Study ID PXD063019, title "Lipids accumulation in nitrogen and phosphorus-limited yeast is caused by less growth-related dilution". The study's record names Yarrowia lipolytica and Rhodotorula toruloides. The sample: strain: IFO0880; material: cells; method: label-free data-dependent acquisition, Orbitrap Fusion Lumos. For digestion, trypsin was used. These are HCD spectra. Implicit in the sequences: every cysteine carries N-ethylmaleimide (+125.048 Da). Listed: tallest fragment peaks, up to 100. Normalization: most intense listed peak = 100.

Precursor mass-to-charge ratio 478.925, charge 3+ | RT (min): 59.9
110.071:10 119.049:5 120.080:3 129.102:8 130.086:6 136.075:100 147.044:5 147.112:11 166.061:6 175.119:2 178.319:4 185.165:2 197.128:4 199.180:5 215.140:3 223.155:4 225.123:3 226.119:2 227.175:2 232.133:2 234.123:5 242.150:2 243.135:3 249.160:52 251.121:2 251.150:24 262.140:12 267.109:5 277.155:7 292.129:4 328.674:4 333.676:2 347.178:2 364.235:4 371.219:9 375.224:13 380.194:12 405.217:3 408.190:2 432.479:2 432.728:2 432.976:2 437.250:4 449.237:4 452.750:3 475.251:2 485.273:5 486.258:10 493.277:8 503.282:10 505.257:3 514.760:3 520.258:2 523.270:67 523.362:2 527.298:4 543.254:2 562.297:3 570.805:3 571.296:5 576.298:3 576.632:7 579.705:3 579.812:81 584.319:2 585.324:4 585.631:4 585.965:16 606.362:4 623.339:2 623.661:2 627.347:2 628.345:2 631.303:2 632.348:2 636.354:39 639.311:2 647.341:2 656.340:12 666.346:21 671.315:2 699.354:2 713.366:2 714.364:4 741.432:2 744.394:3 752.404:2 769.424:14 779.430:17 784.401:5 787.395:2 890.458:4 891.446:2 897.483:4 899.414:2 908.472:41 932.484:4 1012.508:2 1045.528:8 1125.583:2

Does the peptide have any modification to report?
None.

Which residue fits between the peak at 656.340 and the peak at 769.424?
Peak-to-peak difference 113.084; matches leucine or isoleucine (L/I), residue mass 113.084.

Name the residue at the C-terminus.
K, that is, lysine.

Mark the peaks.
- 147.112: y1
- 262.140: y2
- 375.224: y3
- 503.282: y4
- 666.346: y5
- 333.676: y5^2
- 779.430: y6
- 908.472: y7
- 1045.528: y8
- 523.270: y8^2
- 579.812: y9^2
- 636.354: y10^2
- 277.155: b2
- 527.298: b4
- 656.340: b5
- 328.674: b5^2
- 769.424: b6
- 932.484: b7
- 129.102: y1-18
- 130.086: y1-17
- 485.273: y4-18
- 486.258: y4-17
- 890.458: y7-18
- 891.446: y7-17
- 514.760: y8-17^2
- 570.805: y9-18^2
- 571.296: y9-17^2
- 627.347: y10-18^2
- 249.160: a2
- 628.345: a5
- 741.432: a6
- 199.180: internal IL-28
- 215.140: internal EL-28
- 223.155: internal LH-28
- 225.123: internal EL-18
- 227.175: internal IL
- 242.150: internal QL
- 243.135: internal EL
- 251.150: internal LH
- 267.109: internal HE
- 292.129: internal YQ
- 364.235: internal ILH
- 380.194: internal LHE
- 493.277: internal ILHE
- 543.254: internal HELY
- 110.071: imm. H
- 136.075: imm. Y

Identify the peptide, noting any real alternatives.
{"YILHELYQLDK": "99%"}

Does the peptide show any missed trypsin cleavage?
None were missed.